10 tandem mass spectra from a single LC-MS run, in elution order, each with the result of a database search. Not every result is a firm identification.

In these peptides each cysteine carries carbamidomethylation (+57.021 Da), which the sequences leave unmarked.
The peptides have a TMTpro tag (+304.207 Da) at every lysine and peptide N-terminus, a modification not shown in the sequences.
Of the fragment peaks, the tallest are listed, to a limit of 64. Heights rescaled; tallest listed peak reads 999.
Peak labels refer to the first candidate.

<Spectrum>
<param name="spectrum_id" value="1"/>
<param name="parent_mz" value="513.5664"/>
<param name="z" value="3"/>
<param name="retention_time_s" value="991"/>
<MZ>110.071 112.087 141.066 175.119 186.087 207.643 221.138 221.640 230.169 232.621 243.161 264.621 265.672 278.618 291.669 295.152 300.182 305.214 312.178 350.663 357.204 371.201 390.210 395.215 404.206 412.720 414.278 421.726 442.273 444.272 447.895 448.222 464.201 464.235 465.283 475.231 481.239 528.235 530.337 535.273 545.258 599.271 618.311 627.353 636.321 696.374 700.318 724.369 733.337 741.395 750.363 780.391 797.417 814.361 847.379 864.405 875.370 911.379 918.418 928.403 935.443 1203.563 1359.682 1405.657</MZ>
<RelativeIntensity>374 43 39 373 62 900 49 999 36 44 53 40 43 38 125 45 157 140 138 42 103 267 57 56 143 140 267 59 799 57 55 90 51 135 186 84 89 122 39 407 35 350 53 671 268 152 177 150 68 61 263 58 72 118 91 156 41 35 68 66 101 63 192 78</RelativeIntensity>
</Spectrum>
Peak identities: y1 +R 175.119, y2 +H 312.178, b1 +H 442.273, b1++ 221.640, b3 +AN 627.353, b4 +N 741.395, b4++ 371.201, b5++ +T 421.726, y2-NH3 295.152, y3-CH4SO 395.215, y4-H3PO4 528.235, y4-H3PO4++ 264.621, y5-H3PO4 599.271, y6-H3PO4 700.318, y6-H3PO4++ 350.663, y7-H3PO4 814.361, y8-H3PO4 928.403, b4-NH3 724.369, b5-H2O++ 412.720, a1 414.278, AN internal 186.087, immonium H 110.071, immonium R-NH3 112.087, cleaved tag 305.214
Plausible peptides:
* HANNTAS[+79.9663]M[+15.9949]HR (firm, 99%)

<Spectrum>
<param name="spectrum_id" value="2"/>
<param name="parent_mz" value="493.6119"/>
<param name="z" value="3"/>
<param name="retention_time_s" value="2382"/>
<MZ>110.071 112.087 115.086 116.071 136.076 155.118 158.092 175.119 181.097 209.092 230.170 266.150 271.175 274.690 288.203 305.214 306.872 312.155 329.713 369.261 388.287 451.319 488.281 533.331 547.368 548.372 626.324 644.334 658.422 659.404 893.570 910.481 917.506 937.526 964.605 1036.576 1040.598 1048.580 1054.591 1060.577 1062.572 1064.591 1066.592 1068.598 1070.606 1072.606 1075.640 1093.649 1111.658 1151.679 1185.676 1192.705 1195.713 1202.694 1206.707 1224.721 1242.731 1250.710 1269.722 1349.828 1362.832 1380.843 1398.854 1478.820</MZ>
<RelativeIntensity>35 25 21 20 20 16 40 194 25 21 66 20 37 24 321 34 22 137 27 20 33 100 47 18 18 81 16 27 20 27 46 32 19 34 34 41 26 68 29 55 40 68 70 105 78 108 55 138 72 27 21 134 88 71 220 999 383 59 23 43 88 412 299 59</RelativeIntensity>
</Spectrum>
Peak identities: y1 +R 175.119, y2 +L 288.203, y4 +AE 488.281, b1++ +K 369.261, b4 +SS[+79.9663]A 1062.572, y1-NH3 158.092, y2-NH3 271.175, y6-H3PO4 644.334, b3-H3PO4 893.570, b4-H3PO4 964.605, b5-H3PO4 1093.649, prec 1478.820, immonium R-NH3 112.087, cleaved tag 305.214
Plausible peptides:
* KSS[+79.9663]AELR (fair, 70%)
* KS[+79.9663]SAELR (speculative, 30%)
Localization is not certain.

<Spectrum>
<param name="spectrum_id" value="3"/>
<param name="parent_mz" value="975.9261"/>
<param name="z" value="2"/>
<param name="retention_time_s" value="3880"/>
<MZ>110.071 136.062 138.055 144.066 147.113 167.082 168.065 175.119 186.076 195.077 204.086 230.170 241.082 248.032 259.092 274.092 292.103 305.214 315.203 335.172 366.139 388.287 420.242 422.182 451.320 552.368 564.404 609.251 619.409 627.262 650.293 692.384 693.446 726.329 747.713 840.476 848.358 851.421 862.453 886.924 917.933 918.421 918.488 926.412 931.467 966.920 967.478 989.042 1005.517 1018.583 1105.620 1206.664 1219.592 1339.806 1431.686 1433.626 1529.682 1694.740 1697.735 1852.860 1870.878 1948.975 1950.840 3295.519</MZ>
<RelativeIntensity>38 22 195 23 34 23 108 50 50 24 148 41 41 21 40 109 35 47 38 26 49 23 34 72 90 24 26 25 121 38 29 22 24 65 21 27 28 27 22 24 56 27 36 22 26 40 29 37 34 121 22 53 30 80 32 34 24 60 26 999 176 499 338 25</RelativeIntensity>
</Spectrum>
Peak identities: y1 +R 175.119, y3 +SC 422.182, y5 +LD 650.293, b1 +D 420.242, b6 1005.517, b10 1529.682, y7-H3PO4 848.358, y12-H3PO4 1433.626, b10-H3PO4 1431.686, prec-H2O++ 966.920, prec 1950.840, cleaved tag 305.214
Plausible peptides:
* DLTQQDS[+79.9663]ELDSCR (good, 90%)

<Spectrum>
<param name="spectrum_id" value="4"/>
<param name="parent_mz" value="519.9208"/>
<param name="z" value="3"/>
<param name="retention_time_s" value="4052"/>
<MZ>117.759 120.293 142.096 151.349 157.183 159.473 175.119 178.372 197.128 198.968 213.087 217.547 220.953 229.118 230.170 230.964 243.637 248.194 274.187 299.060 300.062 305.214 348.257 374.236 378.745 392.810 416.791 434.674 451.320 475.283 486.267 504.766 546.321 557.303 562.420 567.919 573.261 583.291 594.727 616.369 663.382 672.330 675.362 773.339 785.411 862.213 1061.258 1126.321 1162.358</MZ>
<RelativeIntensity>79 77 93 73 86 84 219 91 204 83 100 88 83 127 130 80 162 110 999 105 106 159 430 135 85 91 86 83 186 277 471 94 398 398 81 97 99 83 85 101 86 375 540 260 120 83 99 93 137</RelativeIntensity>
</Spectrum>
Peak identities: y1 +R 175.119, y2 +V 274.187, y4 +PD 486.267, y4++ 243.637, y5 +A 557.303, y6 +D 672.330, y7 +I 785.411, b2 +S[+79.9663]T 573.261, b4 +AE 773.339, b2-H3PO4 475.283, b3-H3PO4 546.321, b4-H3PO4 675.362, PD internal 213.087, ID internal 229.118, cleaved tag 305.214
Plausible peptides:
* S[+79.9663]TAEIDAPDVR (good, 90%)
* ST[+79.9663]AEIDAPDVR (speculative, 10%)
Localization is not certain.

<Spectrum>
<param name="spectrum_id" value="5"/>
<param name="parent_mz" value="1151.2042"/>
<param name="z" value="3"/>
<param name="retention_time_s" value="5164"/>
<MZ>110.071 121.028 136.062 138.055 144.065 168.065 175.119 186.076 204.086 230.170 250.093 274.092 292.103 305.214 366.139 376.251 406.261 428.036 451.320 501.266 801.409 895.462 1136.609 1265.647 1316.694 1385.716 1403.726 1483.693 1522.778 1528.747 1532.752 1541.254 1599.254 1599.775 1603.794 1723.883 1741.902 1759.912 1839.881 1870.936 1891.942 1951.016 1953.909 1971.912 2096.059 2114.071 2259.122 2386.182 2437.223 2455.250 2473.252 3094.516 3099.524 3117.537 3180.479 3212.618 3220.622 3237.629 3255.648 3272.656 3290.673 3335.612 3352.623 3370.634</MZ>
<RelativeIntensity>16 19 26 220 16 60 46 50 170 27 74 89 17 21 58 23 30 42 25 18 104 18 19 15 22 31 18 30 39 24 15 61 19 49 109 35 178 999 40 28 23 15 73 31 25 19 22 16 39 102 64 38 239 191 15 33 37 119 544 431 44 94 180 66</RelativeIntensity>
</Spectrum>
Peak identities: y1 +R 175.119, y8 895.462, y10 +LQ 1136.609, y11 +E 1265.647, y14 +GTV 1522.778, y17 +PNH 1870.936, b1 +T 406.261, y19-H3PO4 2096.059, y20-H3PO4 2259.122, y22-H3PO4 2455.250, b4-H3PO4 801.409, b8-H3PO4 1316.694, b9-H3PO4 1483.693, immonium H 110.071, cleaved tag 305.214
Plausible peptides:
* TYYS[+79.9663]PVYRS[+79.9663]PNHGTVELQGSQTALYR (good, 90%)

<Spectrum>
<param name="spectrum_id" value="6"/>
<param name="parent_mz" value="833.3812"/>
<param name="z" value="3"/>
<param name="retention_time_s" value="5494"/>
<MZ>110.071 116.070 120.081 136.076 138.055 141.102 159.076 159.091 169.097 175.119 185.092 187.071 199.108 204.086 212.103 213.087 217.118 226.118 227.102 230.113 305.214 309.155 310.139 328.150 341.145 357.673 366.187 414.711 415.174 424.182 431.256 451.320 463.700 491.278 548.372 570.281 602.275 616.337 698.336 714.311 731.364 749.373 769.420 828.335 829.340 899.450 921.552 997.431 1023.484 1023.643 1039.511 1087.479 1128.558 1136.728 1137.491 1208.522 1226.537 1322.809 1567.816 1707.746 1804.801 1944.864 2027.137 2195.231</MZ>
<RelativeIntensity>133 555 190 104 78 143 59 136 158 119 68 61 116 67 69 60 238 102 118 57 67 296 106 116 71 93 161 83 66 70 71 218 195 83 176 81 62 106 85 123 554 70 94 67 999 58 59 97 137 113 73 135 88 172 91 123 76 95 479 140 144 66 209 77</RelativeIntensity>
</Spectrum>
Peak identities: y1 +P 116.070, y2 +T 217.118, b4 714.311, b5 +D 829.340, b7 +PA 997.431, b10 +GTA 1226.537, y2-H2O 199.108, b2-H3PO4 431.256, b4-H3PO4 616.337, b5-H3PO4 731.364, b7-H3PO4 899.450, b9-H2O 1137.491, b10-H3PO4 1128.558, b10-H2O 1208.522, AGT-H2O internal 212.103, PAG internal 226.118, AGT internal 230.113, PET-H2O internal 310.139, PET internal 328.150, QDP internal 341.145, PETLEQ internal 698.336, cleaved tag 305.214
Plausible peptides:
* GS[+79.9663]GQDPAGTAPETLEQTEGATP (good, 90%)

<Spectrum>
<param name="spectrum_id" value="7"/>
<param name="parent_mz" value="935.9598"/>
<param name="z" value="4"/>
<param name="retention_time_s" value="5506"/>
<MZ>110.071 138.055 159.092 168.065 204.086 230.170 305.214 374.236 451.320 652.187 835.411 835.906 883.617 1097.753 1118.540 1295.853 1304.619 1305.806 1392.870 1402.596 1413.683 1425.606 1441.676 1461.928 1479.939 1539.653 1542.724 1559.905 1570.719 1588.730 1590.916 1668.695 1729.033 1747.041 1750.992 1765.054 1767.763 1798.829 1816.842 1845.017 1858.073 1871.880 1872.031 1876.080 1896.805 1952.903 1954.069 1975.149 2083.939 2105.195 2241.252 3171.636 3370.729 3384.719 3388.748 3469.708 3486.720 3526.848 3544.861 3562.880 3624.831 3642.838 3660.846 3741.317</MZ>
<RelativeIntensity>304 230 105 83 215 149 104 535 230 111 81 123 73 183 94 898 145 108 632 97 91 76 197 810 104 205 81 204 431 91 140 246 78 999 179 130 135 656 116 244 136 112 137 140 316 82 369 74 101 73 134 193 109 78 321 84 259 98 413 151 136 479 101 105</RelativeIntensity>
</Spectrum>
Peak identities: y1 +K 451.320, y2 +K 883.617, y4 +TL 1097.753, y6 +PT 1295.853, y8 +PS[+79.9663] 1559.905, y11 +PGM 1845.017, b11 1402.596, b12 +H 1539.653, b13 +E 1668.695, b14 +V 1767.763, b15 +E 1896.805, y8-H3PO4 1461.928, y11-H3PO4 1747.041, y12-H3PO4 1876.080, y13-H3PO4 1975.149, y15-H3PO4 2241.252, y25-H3PO4 3171.636, b10-H3PO4 1118.540, b11-H3PO4 1304.619, b12-H3PO4 1441.676, b13-H3PO4 1570.719, b15-H3PO4 1798.829, b17-H3PO4 1952.903, b18-H3PO4 2083.939, immonium H 110.071, immonium W 159.092, cleaved tag 305.214
Plausible peptides:
* S[+79.9663]PGSGSQSSGWHEVEPGMPS[+79.9663]PTTLKK (firm, 98%)

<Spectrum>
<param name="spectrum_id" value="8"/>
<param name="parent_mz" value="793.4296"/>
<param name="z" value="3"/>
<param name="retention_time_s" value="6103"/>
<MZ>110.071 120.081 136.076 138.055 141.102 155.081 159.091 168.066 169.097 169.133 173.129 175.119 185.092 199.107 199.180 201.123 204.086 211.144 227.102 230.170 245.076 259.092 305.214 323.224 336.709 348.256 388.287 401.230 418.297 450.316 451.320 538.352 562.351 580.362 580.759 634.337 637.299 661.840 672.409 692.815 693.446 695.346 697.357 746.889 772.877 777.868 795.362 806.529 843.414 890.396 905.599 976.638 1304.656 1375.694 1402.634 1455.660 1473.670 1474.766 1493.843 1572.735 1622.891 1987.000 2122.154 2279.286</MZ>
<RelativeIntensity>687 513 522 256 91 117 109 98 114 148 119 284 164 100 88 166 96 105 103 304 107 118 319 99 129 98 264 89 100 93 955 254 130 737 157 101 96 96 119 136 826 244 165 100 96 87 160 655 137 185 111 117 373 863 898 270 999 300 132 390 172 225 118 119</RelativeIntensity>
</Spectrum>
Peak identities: y1 +K 451.320, y2 +E 580.362, y3 +L 693.446, y4 +L 806.529, y5 +V 905.599, y6 +A 976.638, b6++ 580.759, b7++ +L 637.299, b8 +E 1402.634, b9 +A 1473.670, b10 +V 1572.735, b11++ +L 843.414, y2-H2O 562.351, b3-H3PO4 672.409, b3-H3PO4++ 336.709, b4-H3PO4++ 401.230, b8-H3PO4 1304.656, b8-H2O++ 692.815, b9-H3PO4 1375.694, b9-H2O 1455.660, b10-H3PO4 1474.766, b10-H2O++ 777.868, cleaved tag 305.214
Plausible peptides:
* RQT[+79.9663]ETCLEAVLLEK (firm, 99%)

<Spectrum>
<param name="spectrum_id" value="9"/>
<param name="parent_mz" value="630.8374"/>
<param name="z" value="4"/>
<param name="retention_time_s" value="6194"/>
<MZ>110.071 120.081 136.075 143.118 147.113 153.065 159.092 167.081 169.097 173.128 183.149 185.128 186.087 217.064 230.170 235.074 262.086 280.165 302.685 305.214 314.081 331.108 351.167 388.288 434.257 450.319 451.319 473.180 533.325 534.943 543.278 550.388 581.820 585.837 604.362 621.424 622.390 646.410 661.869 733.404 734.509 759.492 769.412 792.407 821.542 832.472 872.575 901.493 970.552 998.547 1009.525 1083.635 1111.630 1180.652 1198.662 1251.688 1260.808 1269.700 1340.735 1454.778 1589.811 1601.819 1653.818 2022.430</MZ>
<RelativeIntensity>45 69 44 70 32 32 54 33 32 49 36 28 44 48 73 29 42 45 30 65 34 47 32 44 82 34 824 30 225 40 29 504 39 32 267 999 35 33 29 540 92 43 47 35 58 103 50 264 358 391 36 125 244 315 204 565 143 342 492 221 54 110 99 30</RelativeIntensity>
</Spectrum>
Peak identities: y1 +K 451.319, y2 +V 550.388, y3 +A 621.424, y4 +I 734.509, y5 +S 821.542, b1 +E 434.257, b2 +V 533.325, b3 +A 604.362, b4 +E 733.404, b5 +V 832.472, b6-H3PO4 901.493, b7-H3PO4 998.547, b8-H3PO4 1111.630, b9-H3PO4 1198.662, b10-H3PO4 1269.700, b11-H3PO4 1340.735, b12-H3PO4 1454.778, b13-H3PO4 1601.819, IA internal 185.128, AN internal 186.087, M[+15.9949]S-H2O internal 217.064, M[+15.9949]S internal 235.074, NM[+15.9949] internal 262.086, cleaved tag 305.214
Plausible peptides:
* EVAEVS[+79.9663]PLSAANM[+15.9949]SIAVK (firm, 98%)

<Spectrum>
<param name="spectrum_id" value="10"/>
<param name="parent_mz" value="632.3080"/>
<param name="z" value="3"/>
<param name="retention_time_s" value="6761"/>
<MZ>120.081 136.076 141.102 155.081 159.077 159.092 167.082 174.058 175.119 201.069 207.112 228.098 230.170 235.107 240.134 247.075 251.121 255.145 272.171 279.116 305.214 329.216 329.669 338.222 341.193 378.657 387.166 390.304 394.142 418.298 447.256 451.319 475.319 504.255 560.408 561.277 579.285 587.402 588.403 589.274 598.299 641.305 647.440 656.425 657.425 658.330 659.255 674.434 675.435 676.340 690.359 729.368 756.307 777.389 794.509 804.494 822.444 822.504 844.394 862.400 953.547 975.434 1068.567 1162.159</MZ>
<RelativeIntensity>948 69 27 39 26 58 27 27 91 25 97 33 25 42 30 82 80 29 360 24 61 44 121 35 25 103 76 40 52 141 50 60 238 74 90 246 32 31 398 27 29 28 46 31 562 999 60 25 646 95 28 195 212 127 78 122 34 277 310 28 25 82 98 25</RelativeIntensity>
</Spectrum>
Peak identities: y1 +R 175.119, y2 +P 272.171, y5 +GYS[+79.9663] 659.255, y6 +P 756.307, y6++ 378.657, b1 +L 418.298, b2 +G 475.319, b3 +L 588.403, b4 +S 675.435, b5 +F 822.504, b6 +M 953.547, b7 +D 1068.567, y2-NH3 255.145, y3-H3PO4 341.193, y4-H3PO4 504.255, y5-H3PO4 561.277, y6-H3PO4 658.330, y6-H3PO4++ 329.669, y7-H3PO4 729.368, y8-H3PO4 844.394, y9-H3PO4 975.434, b4-H2O 657.425, b5-H2O 804.494, a1 390.304, a3 560.408, a4 647.440, a5 794.509, PG internal 155.081, SF-CO internal 207.112, SF internal 235.107, MD internal 247.075, FM-CO internal 251.121, FM internal 279.116, FMD internal 394.142, immonium F 120.081, immonium Y 136.076, cleaved tag 305.214
Plausible peptides:
* LGLSFMDAPGYS[+79.9663]PR (firm, 99%)

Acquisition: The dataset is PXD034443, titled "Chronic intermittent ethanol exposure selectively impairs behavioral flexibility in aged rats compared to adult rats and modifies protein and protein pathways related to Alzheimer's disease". The sample comes from Rattus norvegicus. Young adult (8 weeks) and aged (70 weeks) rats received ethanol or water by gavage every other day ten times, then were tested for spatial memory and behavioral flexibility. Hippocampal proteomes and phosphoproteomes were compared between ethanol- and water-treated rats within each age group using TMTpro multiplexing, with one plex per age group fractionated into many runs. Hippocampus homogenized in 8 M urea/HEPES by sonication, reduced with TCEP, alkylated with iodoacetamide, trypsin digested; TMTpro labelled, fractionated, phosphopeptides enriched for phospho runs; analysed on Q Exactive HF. The sample: material: hippocampus; time: young adult (8 weeks old at start); extract: phosphopeptide enrichment; tmt mix: ethanol gavage and water gavage rats; fraction: 3. Protease for the digest: trypsin. Data were collected on Q Exactive HF.